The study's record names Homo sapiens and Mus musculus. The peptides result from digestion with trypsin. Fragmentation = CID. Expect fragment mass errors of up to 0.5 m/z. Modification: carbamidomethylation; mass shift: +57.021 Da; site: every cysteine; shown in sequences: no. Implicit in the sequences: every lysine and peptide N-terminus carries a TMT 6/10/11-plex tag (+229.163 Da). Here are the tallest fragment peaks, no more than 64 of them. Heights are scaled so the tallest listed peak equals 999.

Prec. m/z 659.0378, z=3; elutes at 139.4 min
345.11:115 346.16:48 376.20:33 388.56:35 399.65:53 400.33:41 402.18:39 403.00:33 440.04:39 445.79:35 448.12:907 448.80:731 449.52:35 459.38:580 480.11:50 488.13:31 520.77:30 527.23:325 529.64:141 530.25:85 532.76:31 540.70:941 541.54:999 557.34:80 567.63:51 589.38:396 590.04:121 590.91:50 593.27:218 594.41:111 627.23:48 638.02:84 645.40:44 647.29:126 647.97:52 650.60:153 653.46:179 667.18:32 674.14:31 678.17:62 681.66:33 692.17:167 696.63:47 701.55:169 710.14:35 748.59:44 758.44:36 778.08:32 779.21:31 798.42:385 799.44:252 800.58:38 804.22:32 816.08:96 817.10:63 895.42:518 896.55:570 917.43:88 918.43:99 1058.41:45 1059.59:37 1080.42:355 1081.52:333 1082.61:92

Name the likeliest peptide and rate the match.
IHLPLNYPPGSPDLGR
Certainty: firm

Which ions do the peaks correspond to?
540.70 [b7^2], 448.12 [y9^2], 459.38 [b6^2], 895.42 [y9], 589.38 [b8^2], 798.42 [y8], 1080.42 [b7], 799.44 [y8 M+1], 593.27 [b3], 692.17 [y13^2], 529.64 [y10^2], 345.11 [y3], 594.41 [b3 M+1], 816.08 [b13^2], 917.43 [b6], 638.02 [b9^2], 557.34 [y5], 399.65 [y8^2], 480.11 [b2], 627.23 [y6-17], 1058.41 [y10], 748.59 [y14^2], 1059.59 [y10 M+1], 758.44 [b12^2]

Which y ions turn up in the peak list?
y3, y5, y8, y9, y10, y13 and y14.

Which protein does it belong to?
Protocadherin-1 (PCDH1, Q08174, Homo sapiens), residues 952 to 967 (shared; other genes: 1).

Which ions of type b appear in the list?
b2, b3, b6, b7, b8, b9, b12 and b13.